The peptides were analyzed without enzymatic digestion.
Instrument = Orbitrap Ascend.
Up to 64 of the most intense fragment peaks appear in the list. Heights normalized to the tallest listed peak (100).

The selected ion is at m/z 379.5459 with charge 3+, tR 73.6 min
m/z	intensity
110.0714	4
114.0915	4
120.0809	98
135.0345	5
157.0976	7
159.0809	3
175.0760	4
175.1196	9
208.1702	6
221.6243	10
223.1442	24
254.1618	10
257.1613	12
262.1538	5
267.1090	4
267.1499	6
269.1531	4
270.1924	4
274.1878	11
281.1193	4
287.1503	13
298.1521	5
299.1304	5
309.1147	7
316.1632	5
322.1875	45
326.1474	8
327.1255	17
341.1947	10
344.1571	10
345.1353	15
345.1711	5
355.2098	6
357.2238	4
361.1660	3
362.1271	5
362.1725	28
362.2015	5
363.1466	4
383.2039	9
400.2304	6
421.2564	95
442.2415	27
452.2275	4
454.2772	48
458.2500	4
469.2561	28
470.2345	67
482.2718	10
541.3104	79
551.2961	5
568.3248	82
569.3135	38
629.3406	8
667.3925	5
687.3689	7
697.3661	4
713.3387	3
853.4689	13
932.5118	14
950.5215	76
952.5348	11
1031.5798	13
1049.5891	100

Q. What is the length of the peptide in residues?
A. Its length is 9 residues.

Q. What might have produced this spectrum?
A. SPREVFFRV [99%]

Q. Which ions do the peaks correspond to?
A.
- 120.0809: immonium F
- 157.0976: a2
- 254.1618: int PR
- 257.1613: y2-NH3
- 274.1878: y2
- 341.1947: b3
- 383.2039: int PRE
- 421.2564: y3
- 442.2415: a4
- 452.2275: b4-H2O
- 470.2345: b4
- 482.2718: int PREV
- 551.2961: b5-H2O
- 568.3248: y4
- 629.3406: int PREVF
- 667.3925: y5
- 952.5348: y7
- 1031.5798: y8-H2O
- 1049.5891: y8

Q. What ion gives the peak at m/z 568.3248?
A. What appears at m/z 568.3248 is y4, namely the last 4 residues (FFRV), charge 1+.

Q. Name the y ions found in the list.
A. y2, y3, y4, y5, y7 and y8.

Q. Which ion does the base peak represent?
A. m/z 1049.5891 is labelled y8, which refers to the last 8 residues (PREVFFRV), charge 1+.

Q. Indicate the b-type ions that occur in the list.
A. b3 and b4.